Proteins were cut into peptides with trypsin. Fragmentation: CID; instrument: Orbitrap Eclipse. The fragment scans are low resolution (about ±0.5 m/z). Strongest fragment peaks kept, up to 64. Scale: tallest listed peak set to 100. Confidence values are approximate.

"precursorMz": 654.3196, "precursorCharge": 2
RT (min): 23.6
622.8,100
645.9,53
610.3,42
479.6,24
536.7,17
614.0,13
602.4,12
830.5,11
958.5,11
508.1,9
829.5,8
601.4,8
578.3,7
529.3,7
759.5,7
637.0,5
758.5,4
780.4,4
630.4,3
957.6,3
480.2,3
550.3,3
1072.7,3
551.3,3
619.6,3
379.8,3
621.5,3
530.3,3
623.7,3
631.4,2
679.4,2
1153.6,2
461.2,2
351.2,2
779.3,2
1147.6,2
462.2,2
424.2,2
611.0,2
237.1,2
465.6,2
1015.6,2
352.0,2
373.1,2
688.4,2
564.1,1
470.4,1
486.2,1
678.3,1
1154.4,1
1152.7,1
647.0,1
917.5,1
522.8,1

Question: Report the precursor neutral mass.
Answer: 1306.625 Da, which is the difference m/z − 1.00728 multiplied by 2.

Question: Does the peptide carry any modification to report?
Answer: Yes, specifically a TMTpro tag on the N-terminus and oxidation on M10.

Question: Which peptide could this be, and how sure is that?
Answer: (tmtpro)-SHTGAAQGGM(ox)A [0.99]

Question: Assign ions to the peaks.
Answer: [(237.1, "y2"), (351.2, "y4"), (550.3, "y6"), (779.3, "y9"), (529.3, "b2"), (630.4, "b3"), (758.5, "b5"), (829.5, "b6"), (957.6, "b7"), (479.6, "b7^2"), (508.1, "b8^2"), (536.7, "b9^2"), (461.2, "y5-18"), (602.4, "a3"), (530.3, "b2 13C")]